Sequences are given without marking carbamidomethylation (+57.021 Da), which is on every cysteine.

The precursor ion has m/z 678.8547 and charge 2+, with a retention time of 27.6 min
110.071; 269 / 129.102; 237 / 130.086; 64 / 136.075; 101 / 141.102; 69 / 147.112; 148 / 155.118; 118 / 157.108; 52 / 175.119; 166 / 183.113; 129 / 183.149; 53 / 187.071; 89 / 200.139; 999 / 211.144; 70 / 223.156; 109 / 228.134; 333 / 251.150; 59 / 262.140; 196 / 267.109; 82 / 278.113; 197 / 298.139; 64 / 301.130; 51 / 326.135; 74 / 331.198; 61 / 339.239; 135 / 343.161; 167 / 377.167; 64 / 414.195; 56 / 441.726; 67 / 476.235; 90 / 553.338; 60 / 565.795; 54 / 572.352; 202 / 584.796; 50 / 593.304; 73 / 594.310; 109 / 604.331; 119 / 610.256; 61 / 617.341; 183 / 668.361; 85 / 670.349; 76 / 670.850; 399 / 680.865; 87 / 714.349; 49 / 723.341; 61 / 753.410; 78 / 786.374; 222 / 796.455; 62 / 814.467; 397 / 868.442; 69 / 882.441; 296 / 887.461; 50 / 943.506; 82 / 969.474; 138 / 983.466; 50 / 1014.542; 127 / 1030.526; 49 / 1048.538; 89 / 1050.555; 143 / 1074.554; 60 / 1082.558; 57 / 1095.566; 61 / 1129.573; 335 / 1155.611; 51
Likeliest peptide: NIDAEPIKVN[Deamidated]DK - firm
Elemental formula: C58H97N15O22; Calculated mass: 1355.6933 Da; Error: +1.2 ppm; Explained intensity: 49%; Bond coverage: 9 of 11
Peak assignments: 129.10 y1-H2O+, 130.09 y1-NH3+, 147.11 y1+, 183.15 internal-PI-CO, 187.07 internal-DA, 200.14 a2+, 211.14 internal-PI, 228.13 b2+, 262.14 y2+, 298.14 internal-AEP, 326.14 b3-NH3+, 339.24 internal-PIK, 343.16 b3+, 377.17 y3+, 414.20 b4+, 476.24 y4+, 553.34 internal-PIKVN[Deamidated], 604.33 y5+, 668.36 internal-PIKVN[Deamidated]D, 796.46 y7-H2O+, 814.47 y7+, 943.51 y8+, 1014.54 y9+, 1095.57 b10+, 1129.57 y10+

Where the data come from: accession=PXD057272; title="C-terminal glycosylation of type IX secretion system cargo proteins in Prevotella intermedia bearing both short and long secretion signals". Sample source (organism): Prevotella intermedia ATCC 25611 = DSM 20706. Conditions of this sample: strain: ATCC 25611; medium: brain-heart infusion and tryptic soy broth with hemin, vitamin K and cysteine; time: 24 h growth. Protease: trypsin. The mass spectrometer was Orbitrap Fusion Lumos.